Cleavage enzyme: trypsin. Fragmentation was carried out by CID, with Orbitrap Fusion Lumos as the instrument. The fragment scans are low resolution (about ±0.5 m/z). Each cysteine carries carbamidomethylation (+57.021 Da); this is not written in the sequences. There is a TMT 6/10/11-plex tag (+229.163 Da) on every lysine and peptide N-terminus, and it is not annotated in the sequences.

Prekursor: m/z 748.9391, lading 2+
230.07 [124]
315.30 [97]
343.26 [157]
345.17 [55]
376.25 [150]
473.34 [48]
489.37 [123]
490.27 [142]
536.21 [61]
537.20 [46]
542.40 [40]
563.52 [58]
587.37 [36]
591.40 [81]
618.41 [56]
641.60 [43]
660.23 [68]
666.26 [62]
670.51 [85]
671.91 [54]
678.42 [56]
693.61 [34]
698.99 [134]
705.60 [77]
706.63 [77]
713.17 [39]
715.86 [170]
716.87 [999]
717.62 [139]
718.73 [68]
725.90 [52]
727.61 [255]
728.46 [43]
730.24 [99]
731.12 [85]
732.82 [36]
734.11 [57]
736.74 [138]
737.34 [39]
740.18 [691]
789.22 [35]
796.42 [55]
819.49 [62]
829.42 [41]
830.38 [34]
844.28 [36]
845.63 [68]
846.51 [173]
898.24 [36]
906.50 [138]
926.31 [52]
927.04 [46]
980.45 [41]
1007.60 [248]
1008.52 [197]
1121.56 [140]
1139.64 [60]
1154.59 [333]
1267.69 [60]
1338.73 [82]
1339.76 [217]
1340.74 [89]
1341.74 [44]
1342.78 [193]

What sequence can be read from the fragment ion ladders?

The precursor ion (m/z 748.9391, charge 2+) has a neutral mass of 1495.864 Da.

The y series is read from the C-terminus and starts from water plus a proton (19.018):
y1 376.25: +357.23 = K(+229.16)
y2 489.37: +113.12 = L/I
y3 618.41: +129.04 = E
y5 819.49: +201.08 = tentatively N + S, order unknown
y6 906.50: +87.01 = S
y7 1007.60: +101.10 = T
y8 1154.59: +146.99 = F
Last y ion to MH+: 342.28 = L/I with the terminal +229.16

b series, N-terminal end first, starting from the mass of a proton (1.007):
b1 343.26: +342.25 = L/I with the terminal +229.16
b2 490.27: +147.01 = F
b3 591.40: +101.13 = T
b4 678.42: +87.02 = S
b 1008.52: +330.10 = residues left unassigned
b 1121.56: +113.04 = L/I
Gap from the last b ion to MH+ - H2O: 357.30 = K(+229.16)

These steps get as far as LFTS[gap 201.08]ELK, leaving the gaps open. L = Leu or Ile.

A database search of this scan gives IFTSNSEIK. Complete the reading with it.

NS accounts for the 201.08 gap (calc. 201.075).
Calculated mass 1495.865 Da; observed 1495.864 Da.

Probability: 0.99
Explained peaks: 315.30 -> a1 | 343.26 -> b1 | 376.25 -> y1 | 489.37 -> y2 | 490.27 -> b2 | 591.40 -> b3 | 618.41 -> y3 | 678.42 -> b4 | 740.18 -> p-H2O 2+ | 819.49 -> y5 | 906.50 -> y6 | 1007.60 -> y7 | 1008.52 -> b7 | 1121.56 -> b8 | 1154.59 -> y8